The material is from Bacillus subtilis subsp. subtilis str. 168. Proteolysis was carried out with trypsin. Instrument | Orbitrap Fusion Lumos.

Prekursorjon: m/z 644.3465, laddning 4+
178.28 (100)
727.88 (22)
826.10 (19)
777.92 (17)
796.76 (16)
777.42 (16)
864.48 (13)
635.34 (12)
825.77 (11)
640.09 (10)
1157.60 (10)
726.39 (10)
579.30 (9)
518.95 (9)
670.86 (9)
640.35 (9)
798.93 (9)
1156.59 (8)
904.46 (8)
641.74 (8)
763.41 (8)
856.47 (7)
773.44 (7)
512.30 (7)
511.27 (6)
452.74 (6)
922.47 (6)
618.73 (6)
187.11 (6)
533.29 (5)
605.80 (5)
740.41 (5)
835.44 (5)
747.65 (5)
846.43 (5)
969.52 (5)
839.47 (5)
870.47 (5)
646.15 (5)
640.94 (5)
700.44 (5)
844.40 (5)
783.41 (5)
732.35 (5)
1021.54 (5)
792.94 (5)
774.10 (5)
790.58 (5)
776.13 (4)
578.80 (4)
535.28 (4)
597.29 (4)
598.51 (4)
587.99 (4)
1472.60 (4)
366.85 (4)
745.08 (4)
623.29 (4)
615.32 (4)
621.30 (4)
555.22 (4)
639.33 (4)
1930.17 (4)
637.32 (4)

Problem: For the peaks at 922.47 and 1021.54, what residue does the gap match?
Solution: Delta = 99.07; match: valine (V) (residue mass 99.07).

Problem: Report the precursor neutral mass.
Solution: (m/z − 1.00728) × 4 = 2573.357 Da.

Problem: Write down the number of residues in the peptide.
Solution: Number of residues: 26.

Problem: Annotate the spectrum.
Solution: 187.11 -> b2 | 452.74 -> b11-H2O^2 | 511.27 -> b12^2 | 512.30 -> y4 | 533.29 -> b6-H2O | 535.28 -> y9^2 | 578.80 -> y10^2 | 635.34 -> y11^2 | 640.09 -> prec-NH3^4 | 640.35 -> prec-NH3^4 iso1 | 670.86 -> y12^2 | 726.39 -> y6 | 727.88 -> y13^2 | 777.42 -> y14^2 | 777.92 -> y14^2 iso1 | 796.76 -> y24^3 | 825.77 -> y25^3 | 826.10 -> y25^3 iso1 | 835.44 -> b10 | 839.47 -> y7 | 870.47 -> y16^2 | 904.46 -> b11-H2O | 922.47 -> b11 | 1021.54 -> b12 | 1156.59 -> y10 | 1157.60 -> y10 iso1

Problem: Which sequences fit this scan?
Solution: VSGGLHGVGASVVNALSTELDVTVHR
Est. probability: 0.99

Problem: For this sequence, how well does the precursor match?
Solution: That is an error of +0.3 ppm, since the calculated m/z is 644.3463.

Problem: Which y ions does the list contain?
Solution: y4, y6, y7, y9, y10, y11, y12, y13, y14, y16, y24 and y25.